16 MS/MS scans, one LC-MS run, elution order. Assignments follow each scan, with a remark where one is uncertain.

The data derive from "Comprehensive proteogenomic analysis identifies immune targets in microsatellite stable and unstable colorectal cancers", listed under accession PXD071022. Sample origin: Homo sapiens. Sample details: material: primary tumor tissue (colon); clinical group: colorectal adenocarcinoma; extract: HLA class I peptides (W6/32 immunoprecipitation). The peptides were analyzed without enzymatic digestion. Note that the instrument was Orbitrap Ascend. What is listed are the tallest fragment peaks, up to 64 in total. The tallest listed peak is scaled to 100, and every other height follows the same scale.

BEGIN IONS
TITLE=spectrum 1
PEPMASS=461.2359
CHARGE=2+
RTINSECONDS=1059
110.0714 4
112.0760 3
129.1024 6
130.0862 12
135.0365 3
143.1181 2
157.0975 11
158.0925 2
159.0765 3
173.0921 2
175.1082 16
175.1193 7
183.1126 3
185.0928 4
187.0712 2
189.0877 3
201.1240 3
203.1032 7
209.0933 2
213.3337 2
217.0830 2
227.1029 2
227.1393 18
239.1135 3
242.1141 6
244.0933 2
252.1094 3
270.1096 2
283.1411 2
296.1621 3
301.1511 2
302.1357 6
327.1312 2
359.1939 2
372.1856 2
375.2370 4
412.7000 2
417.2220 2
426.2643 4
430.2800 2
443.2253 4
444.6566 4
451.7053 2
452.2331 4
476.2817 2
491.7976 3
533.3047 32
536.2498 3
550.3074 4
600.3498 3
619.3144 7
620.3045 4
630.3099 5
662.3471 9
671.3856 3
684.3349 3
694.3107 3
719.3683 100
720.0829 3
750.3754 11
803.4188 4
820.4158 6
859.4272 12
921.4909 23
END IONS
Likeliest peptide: TTGEGTSLR - 99%
Monoisotopic mass: 920.4563 Da
Source protein: DNA replication licensing factor MCM6 (MCM6, Q14566)
Organism: Homo sapiens
Order not shown by the fragments: S7-L8
Explained peaks:
- 175.1193: y1
- 375.2370: y3
- 476.2817: y4
- 533.3047: y5
- 662.3471: y6
- 719.3683: y7
- 820.4158: y8
- 203.1032: b2
- 158.0925: y1-NH3
- 185.0928: b2-H2O
- 242.1141: b3-H2O
- 175.1082: a2
- 452.2331: p-H2O++
- 159.0765: int TG
- 183.1126: int SL-H2O
- 187.0712: int GE
- 189.0877: int TS
- 201.1240: int SL
- 244.0933: int GEG
- 359.1939: int GTSL

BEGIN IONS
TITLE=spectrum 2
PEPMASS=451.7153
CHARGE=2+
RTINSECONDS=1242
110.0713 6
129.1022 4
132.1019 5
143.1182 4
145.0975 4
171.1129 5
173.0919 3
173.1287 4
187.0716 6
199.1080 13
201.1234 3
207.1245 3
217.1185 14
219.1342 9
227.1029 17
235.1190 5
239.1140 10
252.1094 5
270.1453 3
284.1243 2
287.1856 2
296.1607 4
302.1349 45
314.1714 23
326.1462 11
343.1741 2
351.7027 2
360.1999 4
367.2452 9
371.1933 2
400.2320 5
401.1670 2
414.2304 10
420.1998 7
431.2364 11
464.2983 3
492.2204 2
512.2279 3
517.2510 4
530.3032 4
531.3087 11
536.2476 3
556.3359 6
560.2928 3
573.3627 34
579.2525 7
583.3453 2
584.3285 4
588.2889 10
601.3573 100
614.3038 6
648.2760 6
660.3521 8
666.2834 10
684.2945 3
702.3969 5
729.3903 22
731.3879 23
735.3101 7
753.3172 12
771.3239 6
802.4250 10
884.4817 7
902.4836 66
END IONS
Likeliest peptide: THSPSSSSI - 85%
Monoisotopic mass: 901.4141 Da
Source protein: CAP-Gly domain-containing linker protein 2 (CLIP2, Q9UDT6)
Organism: Homo sapiens
Order not shown by the fragments: T1-H2, P4-S7
Explained peaks:
- 132.1019: y1
- 219.1342: y2
- 239.1140: b2
- 326.1462: b3
- 684.2945: b7
- 771.3239: b8
- 201.1234: y2-H2O
- 492.2204: b5-H2O
- 579.2525: b6-H2O
- 666.2834: b7-H2O
- 753.3172: b8-H2O
- 110.0713: imm H

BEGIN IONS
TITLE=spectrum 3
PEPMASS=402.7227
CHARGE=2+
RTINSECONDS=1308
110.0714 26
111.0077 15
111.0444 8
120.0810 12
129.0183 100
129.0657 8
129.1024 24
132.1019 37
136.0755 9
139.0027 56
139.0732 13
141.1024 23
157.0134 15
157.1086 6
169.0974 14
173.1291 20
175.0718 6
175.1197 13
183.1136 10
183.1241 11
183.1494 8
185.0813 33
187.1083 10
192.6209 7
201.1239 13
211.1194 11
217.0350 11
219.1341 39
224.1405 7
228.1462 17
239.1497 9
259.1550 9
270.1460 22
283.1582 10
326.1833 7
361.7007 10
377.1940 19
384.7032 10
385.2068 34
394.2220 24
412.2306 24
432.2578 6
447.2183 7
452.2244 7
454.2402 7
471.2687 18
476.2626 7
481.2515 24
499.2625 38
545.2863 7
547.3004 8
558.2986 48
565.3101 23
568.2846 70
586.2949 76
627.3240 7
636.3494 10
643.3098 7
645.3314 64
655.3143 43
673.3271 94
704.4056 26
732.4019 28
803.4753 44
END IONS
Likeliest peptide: none found

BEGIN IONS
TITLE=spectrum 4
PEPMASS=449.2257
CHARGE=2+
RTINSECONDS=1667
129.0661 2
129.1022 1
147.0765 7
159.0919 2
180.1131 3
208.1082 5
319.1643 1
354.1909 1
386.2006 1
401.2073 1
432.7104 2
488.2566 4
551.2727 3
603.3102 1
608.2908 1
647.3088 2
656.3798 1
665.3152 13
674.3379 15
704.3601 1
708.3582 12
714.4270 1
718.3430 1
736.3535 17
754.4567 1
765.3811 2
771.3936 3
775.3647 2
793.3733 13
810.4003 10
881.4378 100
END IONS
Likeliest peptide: not identified

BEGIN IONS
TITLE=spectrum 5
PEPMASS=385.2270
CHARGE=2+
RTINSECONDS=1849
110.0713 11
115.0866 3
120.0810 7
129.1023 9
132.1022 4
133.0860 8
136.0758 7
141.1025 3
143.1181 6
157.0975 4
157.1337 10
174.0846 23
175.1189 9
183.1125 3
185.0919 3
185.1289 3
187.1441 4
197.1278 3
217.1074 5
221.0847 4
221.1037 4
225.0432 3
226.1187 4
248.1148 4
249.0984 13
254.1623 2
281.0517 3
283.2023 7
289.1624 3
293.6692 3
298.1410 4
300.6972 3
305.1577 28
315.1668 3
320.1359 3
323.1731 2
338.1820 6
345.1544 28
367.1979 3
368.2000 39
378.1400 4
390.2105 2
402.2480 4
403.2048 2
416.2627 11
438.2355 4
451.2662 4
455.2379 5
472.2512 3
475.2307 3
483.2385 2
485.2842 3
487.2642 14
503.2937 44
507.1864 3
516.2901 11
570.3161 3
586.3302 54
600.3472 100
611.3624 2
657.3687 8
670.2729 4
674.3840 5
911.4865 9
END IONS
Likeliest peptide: none found

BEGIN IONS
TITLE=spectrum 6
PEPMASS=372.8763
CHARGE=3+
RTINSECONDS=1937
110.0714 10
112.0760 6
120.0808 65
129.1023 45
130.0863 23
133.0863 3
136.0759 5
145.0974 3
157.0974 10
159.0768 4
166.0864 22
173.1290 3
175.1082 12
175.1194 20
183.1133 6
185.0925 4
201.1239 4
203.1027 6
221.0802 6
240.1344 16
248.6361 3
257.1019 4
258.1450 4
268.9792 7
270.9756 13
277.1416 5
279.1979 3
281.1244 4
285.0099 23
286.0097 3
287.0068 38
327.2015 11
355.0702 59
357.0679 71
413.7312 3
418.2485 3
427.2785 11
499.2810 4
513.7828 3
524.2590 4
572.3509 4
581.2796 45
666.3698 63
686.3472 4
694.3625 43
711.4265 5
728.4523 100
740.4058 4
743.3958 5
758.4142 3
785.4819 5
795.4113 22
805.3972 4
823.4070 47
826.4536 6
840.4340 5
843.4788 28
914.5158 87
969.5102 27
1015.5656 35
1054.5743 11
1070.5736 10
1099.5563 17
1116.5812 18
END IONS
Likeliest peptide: TTADGNILRR - 99%
Monoisotopic mass: 1115.6047 Da
Source protein: PABIR family member 1 (PABIR3, Q6P4D5)
Organism: Homo sapiens
Order not shown by the fragments: G5-N6, I7-R9
Explained peaks:
- 175.1194: y1
- 279.1979: y4++
- 728.4523: y6
- 843.4788: y7
- 914.5158: y8
- 1015.5656: y9
- 203.1027: b2
- 427.2785: y3-NH3
- 711.4265: y6-NH3
- 826.4536: y7-NH3
- 413.7312: y7-NH3++
- 499.2810: y9-H2O++
- 185.0925: b2-H2O
- 175.1082: a2
Apparently also in the isolation window: HRTEGLEKF, charge 3, m/z 372.86; its peaks: y1 166.0864, b4 524.2590, b5 581.2796, b6 694.3625, b7 823.4070

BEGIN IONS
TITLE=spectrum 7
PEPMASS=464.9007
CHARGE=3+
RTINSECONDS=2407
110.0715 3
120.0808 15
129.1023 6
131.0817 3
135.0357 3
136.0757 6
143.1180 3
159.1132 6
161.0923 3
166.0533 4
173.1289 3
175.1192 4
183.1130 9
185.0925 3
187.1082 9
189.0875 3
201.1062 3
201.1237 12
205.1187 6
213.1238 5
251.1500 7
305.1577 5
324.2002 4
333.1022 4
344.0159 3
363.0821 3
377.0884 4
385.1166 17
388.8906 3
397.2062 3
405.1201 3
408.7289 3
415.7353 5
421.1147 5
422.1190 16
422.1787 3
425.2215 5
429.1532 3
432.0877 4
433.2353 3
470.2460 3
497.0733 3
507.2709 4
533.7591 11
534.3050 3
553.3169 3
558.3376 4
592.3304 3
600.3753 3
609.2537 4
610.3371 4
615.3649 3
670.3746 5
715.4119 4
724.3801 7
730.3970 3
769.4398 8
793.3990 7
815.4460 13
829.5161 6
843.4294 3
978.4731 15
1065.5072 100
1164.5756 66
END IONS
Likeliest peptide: EVVSEQEFRNR - 90%
Monoisotopic mass: 1391.6793 Da
Source protein: Histone-lysine N-methyltransferase ASH1L (ASH1L, Q9NR48)
Organism: Homo sapiens
Order not shown by the fragments: E1-V2, Q6-E7, F8-N10
Explained peaks:
- 175.1192: y1
- 592.3304: y4
- 425.2215: y6++
- 978.4731: y7
- 1065.5072: y8
- 1164.5756: y9
- 397.2062: b4-H2O
- 201.1237: a2
- 159.1132: int VS-CO
- 187.1082: int VS
- 120.0808: imm F

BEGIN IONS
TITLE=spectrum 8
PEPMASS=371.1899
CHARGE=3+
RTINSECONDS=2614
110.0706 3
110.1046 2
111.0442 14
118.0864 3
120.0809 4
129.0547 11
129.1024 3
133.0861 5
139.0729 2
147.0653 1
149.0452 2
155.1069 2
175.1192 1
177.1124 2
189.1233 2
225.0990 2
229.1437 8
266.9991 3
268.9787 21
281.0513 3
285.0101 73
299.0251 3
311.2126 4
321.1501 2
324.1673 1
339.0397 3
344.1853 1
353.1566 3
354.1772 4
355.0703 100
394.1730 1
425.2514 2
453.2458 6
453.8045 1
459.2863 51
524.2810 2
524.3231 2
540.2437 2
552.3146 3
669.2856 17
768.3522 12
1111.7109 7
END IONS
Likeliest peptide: not identified

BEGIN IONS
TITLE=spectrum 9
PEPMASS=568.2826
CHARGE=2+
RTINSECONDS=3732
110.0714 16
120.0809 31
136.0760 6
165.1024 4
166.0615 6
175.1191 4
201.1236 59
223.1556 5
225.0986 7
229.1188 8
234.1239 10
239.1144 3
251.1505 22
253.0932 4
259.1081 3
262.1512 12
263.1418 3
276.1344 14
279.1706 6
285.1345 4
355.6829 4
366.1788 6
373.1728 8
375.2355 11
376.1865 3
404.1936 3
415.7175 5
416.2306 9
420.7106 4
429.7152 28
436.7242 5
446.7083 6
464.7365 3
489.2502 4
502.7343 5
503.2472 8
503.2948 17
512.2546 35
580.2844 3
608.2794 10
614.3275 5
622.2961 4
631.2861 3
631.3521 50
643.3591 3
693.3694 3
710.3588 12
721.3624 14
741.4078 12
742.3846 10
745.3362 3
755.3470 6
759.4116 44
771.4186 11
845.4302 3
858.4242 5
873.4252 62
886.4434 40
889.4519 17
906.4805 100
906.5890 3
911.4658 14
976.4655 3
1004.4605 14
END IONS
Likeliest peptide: SHSRIEYMI - 40%
Explained peaks:
- 263.1418: y2
- 911.4658: y7
- 225.0986: b2
- 710.3588: b6
- 355.6829: b6++
- 873.4252: b7
- 1004.4605: b8
- 502.7343: b8++
- 845.4302: a7
- 976.4655: a8
- 110.0714: imm H
- 136.0760: imm Y
Apparently also in the isolation window: IHDGAAGVHFI, charge 2, m/z 568.80; its peaks: b2 251.1505, y2 279.1706, b3 366.1788, y3 416.2306, b7 622.2961, y6 643.3591, b8 721.3624, y8 771.4186, b9 858.4242, y9 886.4434

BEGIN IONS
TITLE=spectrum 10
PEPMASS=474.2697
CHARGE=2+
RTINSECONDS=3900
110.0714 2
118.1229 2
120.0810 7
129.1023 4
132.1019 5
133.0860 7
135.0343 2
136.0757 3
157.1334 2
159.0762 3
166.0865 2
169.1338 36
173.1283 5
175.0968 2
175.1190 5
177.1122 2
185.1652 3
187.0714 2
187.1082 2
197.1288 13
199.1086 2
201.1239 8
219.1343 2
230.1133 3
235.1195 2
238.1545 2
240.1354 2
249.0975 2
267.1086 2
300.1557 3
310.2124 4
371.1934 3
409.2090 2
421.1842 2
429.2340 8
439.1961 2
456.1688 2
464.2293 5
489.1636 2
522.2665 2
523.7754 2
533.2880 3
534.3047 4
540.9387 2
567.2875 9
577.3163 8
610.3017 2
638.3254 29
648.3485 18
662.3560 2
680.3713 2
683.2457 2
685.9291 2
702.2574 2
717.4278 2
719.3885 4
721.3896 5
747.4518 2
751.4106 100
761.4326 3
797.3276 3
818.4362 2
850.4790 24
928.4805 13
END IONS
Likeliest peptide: PVLASRAYA - 90%
Monoisotopic mass: 946.5236 Da
Order not shown by the fragments: S5-A9
Explained peaks:
- 567.2875: y5
- 638.3254: y6
- 751.4106: y7
- 850.4790: y8
- 197.1288: b2
- 310.2124: b3
- 169.1338: a2
- 159.0762: int AS
- 136.0757: imm Y

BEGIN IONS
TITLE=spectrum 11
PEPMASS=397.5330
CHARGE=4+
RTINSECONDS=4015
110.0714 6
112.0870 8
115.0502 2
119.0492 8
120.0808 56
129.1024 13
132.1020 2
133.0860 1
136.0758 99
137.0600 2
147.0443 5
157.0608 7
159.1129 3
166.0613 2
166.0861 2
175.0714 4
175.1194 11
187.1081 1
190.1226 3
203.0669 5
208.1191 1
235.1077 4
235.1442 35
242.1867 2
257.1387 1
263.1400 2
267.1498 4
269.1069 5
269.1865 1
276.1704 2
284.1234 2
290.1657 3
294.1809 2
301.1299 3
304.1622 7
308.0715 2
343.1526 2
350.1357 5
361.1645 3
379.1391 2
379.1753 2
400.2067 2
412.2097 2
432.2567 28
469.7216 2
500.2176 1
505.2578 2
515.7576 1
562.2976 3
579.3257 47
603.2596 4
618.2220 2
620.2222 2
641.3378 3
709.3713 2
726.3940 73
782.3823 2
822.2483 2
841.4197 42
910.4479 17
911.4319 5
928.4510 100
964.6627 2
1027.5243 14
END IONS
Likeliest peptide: unknown
Several fragments fit a peptide of similar m/z: YVSDFFKER, charge 3, m/z 397.53; its peaks: y1 175.1194, b2 263.1400, y2 304.1622, y3 432.2567, y4 579.3257, y5 726.3940, y6 841.4197, y7 928.4510, y8 1027.5243

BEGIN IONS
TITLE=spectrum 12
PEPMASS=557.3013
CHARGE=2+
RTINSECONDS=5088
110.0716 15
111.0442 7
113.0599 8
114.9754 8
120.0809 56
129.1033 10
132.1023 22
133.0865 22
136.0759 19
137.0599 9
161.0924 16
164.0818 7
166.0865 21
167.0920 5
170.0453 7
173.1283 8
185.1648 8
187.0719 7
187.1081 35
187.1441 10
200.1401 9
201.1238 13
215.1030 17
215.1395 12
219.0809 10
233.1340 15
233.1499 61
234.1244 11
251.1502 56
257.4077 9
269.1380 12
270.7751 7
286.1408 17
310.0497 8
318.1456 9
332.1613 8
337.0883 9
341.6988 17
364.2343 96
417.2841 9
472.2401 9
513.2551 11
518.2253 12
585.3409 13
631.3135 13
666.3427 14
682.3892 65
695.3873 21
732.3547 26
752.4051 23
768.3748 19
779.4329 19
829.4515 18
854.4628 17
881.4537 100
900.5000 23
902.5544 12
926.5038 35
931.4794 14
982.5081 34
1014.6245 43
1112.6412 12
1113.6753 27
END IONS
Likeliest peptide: LHIPYAGETL - 98%
Monoisotopic mass: 1112.5866 Da
Source protein: BRISC and BRCA1-A complex member 2 (BABAM2, Q9NXR7)
Organism: Homo sapiens
Order not shown by the fragments: L1-H2, P4-A6
Explained peaks:
- 132.1023: y1
- 233.1499: y2
- 251.1502: b2
- 364.2343: b3
- 695.3873: b6
- 752.4051: b7
- 881.4537: b8
- 982.5081: b9
- 215.1395: y2-H2O
- 472.2401: y5-H2O
- 732.3547: y7-H2O
- 332.1613: int PYA
- 518.2253: int PYAGE
- 110.0716: imm H
- 136.0759: imm Y

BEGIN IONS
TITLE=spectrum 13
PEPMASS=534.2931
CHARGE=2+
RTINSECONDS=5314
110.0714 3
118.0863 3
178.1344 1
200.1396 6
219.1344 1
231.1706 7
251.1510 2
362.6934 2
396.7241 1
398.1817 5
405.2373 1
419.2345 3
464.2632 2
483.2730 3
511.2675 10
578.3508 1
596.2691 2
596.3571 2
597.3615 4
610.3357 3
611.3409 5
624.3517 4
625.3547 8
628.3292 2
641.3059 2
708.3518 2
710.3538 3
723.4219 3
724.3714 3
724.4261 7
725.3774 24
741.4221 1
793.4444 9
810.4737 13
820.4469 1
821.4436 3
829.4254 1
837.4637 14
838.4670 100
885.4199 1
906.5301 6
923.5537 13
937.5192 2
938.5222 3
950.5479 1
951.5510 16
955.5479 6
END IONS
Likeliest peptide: no reliable match
Several fragments fit a peptide of similar m/z: IPYHIVNIV, charge 2, m/z 534.32; its peaks: y1 118.0863, y2 231.1706, b4 511.2675, b5 624.3517, b6 723.4219, b7 837.4637, b8 950.5479

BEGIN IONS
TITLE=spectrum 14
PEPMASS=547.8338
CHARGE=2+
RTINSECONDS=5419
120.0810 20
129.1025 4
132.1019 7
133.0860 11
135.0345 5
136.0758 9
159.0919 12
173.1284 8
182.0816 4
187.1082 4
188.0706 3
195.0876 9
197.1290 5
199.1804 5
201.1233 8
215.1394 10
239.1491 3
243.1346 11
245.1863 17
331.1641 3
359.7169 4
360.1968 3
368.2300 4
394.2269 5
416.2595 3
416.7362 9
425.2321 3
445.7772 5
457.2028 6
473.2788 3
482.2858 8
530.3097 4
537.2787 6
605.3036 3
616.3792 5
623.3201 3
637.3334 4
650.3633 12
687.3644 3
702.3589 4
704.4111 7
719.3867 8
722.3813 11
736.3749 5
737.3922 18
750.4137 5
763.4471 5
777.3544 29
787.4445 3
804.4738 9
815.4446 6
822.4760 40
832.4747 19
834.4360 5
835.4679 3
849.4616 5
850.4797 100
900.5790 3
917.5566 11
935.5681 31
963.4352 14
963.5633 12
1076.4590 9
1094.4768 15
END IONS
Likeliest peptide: GHDKVLSILL - 99%
Monoisotopic mass: 1093.6495 Da
Source protein: Nuclear factor NF-kappa-B p105 subunit (NFKB1, P19838)
Organism: Homo sapiens
Order not shown by the fragments: G1-H2, D3-V5
Explained peaks:
- 132.1019: y1
- 245.1863: y2
- 900.5790: y8
- 195.0876: b2
- 537.2787: b5
- 650.3633: b6
- 737.3922: b7
- 850.4797: b8
- 963.5633: b9
- 482.2858: b9++
- 719.3867: b7-H2O
- 360.1968: b7-H2O++
- 832.4747: b8-H2O
- 416.7362: b8-H2O++
- 473.2788: b9-H2O++
- 935.5681: a9

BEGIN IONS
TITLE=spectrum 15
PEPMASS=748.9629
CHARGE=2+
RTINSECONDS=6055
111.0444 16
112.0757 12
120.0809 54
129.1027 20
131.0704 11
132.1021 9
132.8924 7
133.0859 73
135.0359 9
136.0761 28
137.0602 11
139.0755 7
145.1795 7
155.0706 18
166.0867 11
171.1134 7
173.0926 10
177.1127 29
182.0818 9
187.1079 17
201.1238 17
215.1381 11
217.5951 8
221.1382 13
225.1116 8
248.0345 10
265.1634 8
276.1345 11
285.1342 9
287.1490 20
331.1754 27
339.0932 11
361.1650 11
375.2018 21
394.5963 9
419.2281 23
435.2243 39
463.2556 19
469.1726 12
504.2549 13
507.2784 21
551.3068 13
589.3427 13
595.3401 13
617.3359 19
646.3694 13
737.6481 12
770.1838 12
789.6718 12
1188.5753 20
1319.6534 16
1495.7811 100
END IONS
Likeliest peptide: no confident match

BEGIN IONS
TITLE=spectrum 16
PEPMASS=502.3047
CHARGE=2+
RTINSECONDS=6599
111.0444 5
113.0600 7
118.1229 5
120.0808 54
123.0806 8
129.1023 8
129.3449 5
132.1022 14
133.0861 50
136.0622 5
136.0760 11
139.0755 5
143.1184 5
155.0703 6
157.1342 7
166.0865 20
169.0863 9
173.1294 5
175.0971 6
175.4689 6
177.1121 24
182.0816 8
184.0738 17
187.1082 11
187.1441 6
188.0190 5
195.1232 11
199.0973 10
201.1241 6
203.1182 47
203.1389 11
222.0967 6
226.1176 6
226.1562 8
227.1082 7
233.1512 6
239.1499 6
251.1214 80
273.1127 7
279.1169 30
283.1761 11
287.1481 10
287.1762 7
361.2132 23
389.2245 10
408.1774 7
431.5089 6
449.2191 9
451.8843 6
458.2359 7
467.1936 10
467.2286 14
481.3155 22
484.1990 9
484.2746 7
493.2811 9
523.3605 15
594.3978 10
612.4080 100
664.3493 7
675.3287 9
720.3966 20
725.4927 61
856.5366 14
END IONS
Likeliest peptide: FMLPKALAL - 95%
Monoisotopic mass: 1002.5936 Da
Source protein: P3 protein (SLC10A3, P09131)
Organism: Homo sapiens
Order not shown by the fragments: P4-L7
Explained peaks:
- 132.1022: y1
- 203.1389: y2
- 612.4080: y6
- 725.4927: y7
- 856.5366: y8
- 279.1169: b2
- 251.1214: a2
- 481.3155: int PKALA
- 120.0808: imm F